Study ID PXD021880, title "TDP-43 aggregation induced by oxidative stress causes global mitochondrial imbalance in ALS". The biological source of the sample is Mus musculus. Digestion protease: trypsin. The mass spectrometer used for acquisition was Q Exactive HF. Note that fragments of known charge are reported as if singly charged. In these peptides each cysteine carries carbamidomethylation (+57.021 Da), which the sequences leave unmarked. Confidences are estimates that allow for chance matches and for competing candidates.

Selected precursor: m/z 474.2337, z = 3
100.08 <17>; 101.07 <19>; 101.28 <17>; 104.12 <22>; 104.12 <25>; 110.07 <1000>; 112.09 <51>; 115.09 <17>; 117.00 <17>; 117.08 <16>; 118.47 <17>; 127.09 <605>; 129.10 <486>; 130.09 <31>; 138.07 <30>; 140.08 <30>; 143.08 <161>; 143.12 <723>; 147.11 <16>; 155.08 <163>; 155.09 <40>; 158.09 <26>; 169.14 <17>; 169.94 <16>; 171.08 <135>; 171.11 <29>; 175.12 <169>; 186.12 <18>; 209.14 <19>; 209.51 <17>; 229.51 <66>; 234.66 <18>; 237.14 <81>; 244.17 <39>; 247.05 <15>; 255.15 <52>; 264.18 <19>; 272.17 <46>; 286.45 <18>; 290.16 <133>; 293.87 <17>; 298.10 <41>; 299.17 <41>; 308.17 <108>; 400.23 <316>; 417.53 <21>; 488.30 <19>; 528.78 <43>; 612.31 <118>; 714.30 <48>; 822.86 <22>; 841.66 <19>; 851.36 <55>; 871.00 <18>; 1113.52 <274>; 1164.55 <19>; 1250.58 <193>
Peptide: AVHCGQRPDQPR [99%]
Modifications: only the fixed ones; Error: +0.2 ppm; Protein's organism: Mus musculus
Peak assignments: 101.07 imm. Q, 110.07 imm. H, 112.09 imm. R-NH3, 143.12 a2, 158.09 y1-NH3, 171.11 b2, 175.12 y1, 209.14 int(VH-CO), 237.14 int(VH), 255.15 y2-NH3, 272.17 y2, 290.16 b3-H2O, 298.10 int(HC), 308.17 b3, 400.23 y3, 417.53 y10 3+, 612.31 y5, 1113.52 y9, 1250.58 y10